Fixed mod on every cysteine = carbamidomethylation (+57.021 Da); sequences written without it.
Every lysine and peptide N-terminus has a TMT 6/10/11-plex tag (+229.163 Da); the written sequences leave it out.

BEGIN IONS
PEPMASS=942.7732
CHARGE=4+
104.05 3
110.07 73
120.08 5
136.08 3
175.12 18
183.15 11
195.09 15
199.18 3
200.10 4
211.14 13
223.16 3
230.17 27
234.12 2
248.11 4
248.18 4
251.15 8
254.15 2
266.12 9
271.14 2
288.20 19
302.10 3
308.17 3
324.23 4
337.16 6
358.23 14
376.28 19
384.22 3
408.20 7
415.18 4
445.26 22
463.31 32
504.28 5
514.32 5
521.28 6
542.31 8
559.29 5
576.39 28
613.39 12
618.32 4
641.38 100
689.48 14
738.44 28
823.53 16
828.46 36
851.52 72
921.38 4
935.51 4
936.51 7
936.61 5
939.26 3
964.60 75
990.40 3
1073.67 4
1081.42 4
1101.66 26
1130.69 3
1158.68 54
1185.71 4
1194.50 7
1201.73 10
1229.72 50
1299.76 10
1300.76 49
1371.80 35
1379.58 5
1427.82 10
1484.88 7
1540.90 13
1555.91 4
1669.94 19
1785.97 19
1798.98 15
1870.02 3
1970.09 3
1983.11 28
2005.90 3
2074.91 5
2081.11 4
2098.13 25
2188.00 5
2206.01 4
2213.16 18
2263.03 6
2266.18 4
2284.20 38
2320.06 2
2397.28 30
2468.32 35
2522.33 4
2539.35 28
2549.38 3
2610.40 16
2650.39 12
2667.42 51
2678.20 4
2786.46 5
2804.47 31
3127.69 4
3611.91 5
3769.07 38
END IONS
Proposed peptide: QSPVPILHGAAALADDLAEELQNKPLNSEIR
Conf.: high
Modifications: only the fixed ones
Theoretical neutral mass: 3767.0623 Da
Error: +0.4 ppm
Explained intensity: 84%
Cleavages seen: 28 of 30
Protein's organism: Homo sapiens
Neutral mass: 3767.064 Da
Order not fixed by the main ion series: P25-L26, S28-E29
Peak assignments:
m/z 175.12: y_1
m/z 288.20: y_2
m/z 504.28: y_4
m/z 618.32: y_5
m/z 828.46: y_7
m/z 1185.71: y_8
m/z 1299.76: y_9
m/z 1427.82: y_10
m/z 1540.90: y_11
m/z 1669.94: y_12
m/z 1798.98: y_13
m/z 1870.02: y_14
m/z 935.51: y_14++
m/z 1983.11: y_15
m/z 2098.13: y_16
m/z 2213.16: y_17
m/z 2284.20: y_18
m/z 2397.28: y_19
m/z 2468.32: y_20
m/z 2539.35: y_21
m/z 2610.40: y_22
m/z 2667.42: y_23
m/z 2804.47: y_24
m/z 3127.69: y_27
m/z 358.23: b_1
m/z 445.26: b_2
m/z 542.31: b_3
m/z 641.38: b_4
m/z 738.44: b_5
m/z 851.52: b_6
m/z 964.60: b_7
m/z 1101.66: b_8
m/z 1158.68: b_9
m/z 1229.72: b_10
m/z 1300.76: b_11
m/z 1371.80: b_12
m/z 1484.88: b_13
m/z 1555.91: b_14
m/z 1785.97: b_16
m/z 1970.09: b_18
m/z 2266.18: y_18-H2O
m/z 2522.33: y_21-NH3
m/z 2650.39: y_23-NH3
m/z 2786.46: y_24-H2O
m/z 2081.11: b_19-H2O
m/z 514.32: a_3
m/z 613.39: a_4
m/z 823.53: a_6
m/z 936.61: a_7
m/z 1073.67: a_8
m/z 1130.69: a_9
m/z 1201.73: a_10
m/z 183.15: int PI-CO
m/z 195.09: int HG
m/z 200.10: int GAA
m/z 211.14: int PI
m/z 223.16: int LH-CO
m/z 251.15: int LH
m/z 266.12: int HGA
m/z 271.14: int GAAA
m/z 302.10: int ADD
m/z 308.17: int LHG
m/z 324.23: int PIL
m/z 337.16: int HGAA
m/z 415.18: int LADD
m/z 110.07: imm(H)
m/z 230.17: cleaved tag

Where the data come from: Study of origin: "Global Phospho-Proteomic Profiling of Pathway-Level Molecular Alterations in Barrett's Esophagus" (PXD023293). Sample source (organism): Homo sapiens. Experimental condition: material: esophageal biopsy; multiplexed: Barrett's esophagus, paired adjacent normal and non-Barrett's control biopsies. Protein cleavage by trypsin. Analysis was carried out on Q Exactive HF-X. Fragments with a clear isotope pattern were recalculated as singly charged ions.